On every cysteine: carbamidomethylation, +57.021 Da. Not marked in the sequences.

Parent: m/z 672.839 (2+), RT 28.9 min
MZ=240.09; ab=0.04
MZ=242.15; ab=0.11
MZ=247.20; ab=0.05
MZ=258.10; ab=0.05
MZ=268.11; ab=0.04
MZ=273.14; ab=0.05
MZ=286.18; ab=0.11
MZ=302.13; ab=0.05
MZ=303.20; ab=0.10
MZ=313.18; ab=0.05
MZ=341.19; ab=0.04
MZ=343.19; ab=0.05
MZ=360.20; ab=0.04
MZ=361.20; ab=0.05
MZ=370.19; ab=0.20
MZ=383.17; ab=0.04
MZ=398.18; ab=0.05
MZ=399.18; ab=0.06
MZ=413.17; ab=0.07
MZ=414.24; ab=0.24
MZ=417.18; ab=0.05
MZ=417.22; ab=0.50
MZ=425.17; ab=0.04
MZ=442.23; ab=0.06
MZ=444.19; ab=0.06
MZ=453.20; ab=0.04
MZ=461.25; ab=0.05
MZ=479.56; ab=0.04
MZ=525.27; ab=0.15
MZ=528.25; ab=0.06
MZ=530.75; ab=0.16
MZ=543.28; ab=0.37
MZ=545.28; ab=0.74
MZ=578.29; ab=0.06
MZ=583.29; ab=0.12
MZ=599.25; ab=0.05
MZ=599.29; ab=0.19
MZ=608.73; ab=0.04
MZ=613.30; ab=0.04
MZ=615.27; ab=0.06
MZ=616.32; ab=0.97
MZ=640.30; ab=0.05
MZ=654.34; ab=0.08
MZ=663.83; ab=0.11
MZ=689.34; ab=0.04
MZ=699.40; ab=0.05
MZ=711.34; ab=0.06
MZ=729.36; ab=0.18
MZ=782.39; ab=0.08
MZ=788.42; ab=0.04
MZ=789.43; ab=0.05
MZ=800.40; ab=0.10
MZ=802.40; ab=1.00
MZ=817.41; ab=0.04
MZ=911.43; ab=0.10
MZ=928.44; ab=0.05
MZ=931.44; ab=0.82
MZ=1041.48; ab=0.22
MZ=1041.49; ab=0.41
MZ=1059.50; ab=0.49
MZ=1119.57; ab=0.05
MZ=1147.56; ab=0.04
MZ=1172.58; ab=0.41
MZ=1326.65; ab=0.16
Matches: {"TALQEWAQGQGR": "confident"}
PTMs: none; Elemental formula: C57H89N19O19; Monoisotopic mass: 1343.6582 Da; Bonds covered: 8 of 11; Taxon: Caulobacter vibrioides; Order not shown by the fragments: T1-A2, Q10-R12
Peak assignments:
  242.15 int. LQ
  286.18 b3
  360.20 y3
  414.24 b4
  417.22 y4
  442.23 int. ALQE
  444.19 int. QEW
  525.27 b5-H2O
  528.25 y5-NH3
  543.28 b5
  545.28 y5
  599.29 y6-NH3
  613.30 y11-H2O^2
  616.32 y6
  663.83 parent-H2O^2
  711.34 b6-H2O
  729.36 b6
  782.39 b7-H2O
  800.40 b7
  802.40 y7
  911.43 b8-NH3
  928.44 b8
  931.44 y8
  1041.49 y9-H2O
  1059.50 y9
  1172.58 y10

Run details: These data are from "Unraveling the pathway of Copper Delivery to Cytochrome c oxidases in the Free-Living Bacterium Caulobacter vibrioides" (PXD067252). Organism(s): Caulobacter vibrioides NA1000. Sample details: strain: NA1000; material: whole cells. Cleavage enzyme: trypsin. Recorded on timsTOF Pro.